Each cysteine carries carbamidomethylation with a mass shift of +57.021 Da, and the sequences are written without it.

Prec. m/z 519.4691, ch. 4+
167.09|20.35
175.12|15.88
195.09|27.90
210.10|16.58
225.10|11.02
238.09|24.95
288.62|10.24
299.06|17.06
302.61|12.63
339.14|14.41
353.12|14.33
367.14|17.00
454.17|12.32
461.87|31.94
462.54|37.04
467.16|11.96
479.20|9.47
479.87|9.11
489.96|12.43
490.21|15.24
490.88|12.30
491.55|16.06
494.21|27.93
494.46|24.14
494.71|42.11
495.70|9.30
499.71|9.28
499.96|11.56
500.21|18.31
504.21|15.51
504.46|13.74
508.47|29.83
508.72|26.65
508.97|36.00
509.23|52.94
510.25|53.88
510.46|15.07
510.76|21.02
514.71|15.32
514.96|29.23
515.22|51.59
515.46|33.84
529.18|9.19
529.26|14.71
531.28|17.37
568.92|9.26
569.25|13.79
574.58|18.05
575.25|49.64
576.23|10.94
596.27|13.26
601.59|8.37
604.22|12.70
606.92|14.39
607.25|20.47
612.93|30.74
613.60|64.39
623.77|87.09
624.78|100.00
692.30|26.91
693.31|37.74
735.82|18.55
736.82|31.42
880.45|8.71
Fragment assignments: 175.12: y(1); 339.14: int(GGHS); 367.14: int(HDGG); 462.54: y(12)+++; 491.55: y(13)+++; 494.71: y(18)++++; 510.25: y(8)++; 514.96: prec-H2O++++; 515.22: prec-NH3++++; 515.46: prec-NH3++++ M+1; 531.28: y(4); 575.25: y(16)+++; 596.27: y(10)++; 613.60: y(17)+++; 624.78: y(11)++; 693.31: y(12)++; 736.82: y(13)++
Putative peptide: (+42.01)-GHDGGHSHGGDMSNRPVCR
Confidence: 90%
Elemental formula: C80H123N33O29S2
Monoisotopic mass: 2073.8606 Da
Precursor mass error: -6.4 ppm
Source protein: Serine/threonine-protein phosphatase 1 regulatory subunit 10 (PPP1R10, Q96QC0)
Protein positions: 895-913
Measured neutral mass: 2073.847 Da

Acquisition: The sample was sourced from Homo sapiens. Peptides were produced with trypsin as the protease. MS/MS fragmentation: HCD.